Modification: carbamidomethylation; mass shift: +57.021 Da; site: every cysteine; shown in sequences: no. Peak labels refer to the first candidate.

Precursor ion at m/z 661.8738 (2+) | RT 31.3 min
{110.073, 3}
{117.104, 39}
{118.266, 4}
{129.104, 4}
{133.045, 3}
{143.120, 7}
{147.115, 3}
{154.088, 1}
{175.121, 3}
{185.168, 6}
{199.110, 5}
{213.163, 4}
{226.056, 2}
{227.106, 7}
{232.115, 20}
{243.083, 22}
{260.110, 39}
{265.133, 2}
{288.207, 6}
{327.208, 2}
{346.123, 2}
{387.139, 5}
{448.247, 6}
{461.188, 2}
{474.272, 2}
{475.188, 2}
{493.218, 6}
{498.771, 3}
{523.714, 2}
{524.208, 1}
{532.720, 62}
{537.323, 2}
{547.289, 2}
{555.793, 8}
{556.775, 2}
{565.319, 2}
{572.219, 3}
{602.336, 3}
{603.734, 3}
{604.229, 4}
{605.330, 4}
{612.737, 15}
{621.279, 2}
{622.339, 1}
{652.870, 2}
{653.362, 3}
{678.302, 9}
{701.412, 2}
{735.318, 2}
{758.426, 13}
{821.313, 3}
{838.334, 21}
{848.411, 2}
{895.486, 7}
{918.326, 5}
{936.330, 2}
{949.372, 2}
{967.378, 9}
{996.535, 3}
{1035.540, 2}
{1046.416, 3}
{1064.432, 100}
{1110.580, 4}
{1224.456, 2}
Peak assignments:
175.121	y1
288.207	y2
474.272	y4
602.336	y5
758.426	y7
895.486	y8
448.247	y8(2+)
996.535	y9
498.771	y9(2+)
1110.580	y10
555.793	y10(2+)
605.330	y11(2+)
213.163	b2
327.208	b3
565.319	b5
622.339	b6
1035.540	b10
185.168	a2
537.323	a5
652.870	parent-H2O(2+)
653.362	parent-NH3(2+)
110.073	immonium H
Best match: IVNTHGVQGELR (high, 99%)
Modified residues: none | Elemental formula: C56H95N19O18 | Monoisotopic mass: 1321.7102 Da | Bond coverage: 10 of 11 | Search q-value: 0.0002 | Source protein: Ribosome maturation factor RimM (rimM, A0A1D2JXD1) | Observed mass: 1321.733 Da | Residues whose order the peaks leave open: G9-E10

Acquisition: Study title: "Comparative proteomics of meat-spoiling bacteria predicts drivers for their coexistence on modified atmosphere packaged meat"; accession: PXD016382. Experimental condition: material: bacterial cells; medium: meat simulation medium; time: exponential growth phase. The protease used was trypsin. The instrument was Q Exactive HF-X, and the fragmentation method was HCD.